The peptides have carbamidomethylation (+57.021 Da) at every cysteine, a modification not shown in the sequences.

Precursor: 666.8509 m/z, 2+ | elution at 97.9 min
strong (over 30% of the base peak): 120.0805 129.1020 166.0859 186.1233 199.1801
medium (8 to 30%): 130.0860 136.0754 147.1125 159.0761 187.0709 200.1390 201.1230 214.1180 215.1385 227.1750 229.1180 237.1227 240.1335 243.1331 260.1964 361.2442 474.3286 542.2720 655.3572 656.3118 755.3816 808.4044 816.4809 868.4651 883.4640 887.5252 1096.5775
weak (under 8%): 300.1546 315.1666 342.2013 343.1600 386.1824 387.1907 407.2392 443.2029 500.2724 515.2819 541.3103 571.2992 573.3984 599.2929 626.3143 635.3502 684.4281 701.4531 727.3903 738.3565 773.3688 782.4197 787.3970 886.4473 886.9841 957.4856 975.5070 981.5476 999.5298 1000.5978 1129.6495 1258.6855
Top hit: NVTFHGVLLDAF (0.99)
Modifications: none
Calculated mass: 1331.6874 Da
Cleavages seen: 9 of 11
Identified fragments:
mz,ion
120.08,immonium F
166.09,y1
186.12,a2
214.12,b2
237.12,y2
300.15,internal LDA
315.17,b3
342.20,internal LLD
386.18,internal TFH
407.24,internal HGVL
443.20,internal TFHG
571.30,a5
599.29,b5
656.31,b6
727.39,a7
738.36,b7-NH3
755.38,b7
868.47,b8
981.55,b9
1096.58,b10

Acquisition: The study's record names Homo sapiens and Mus musculus. Proteolysis was carried out with trypsin. Acquired on Orbitrap Exploris 480.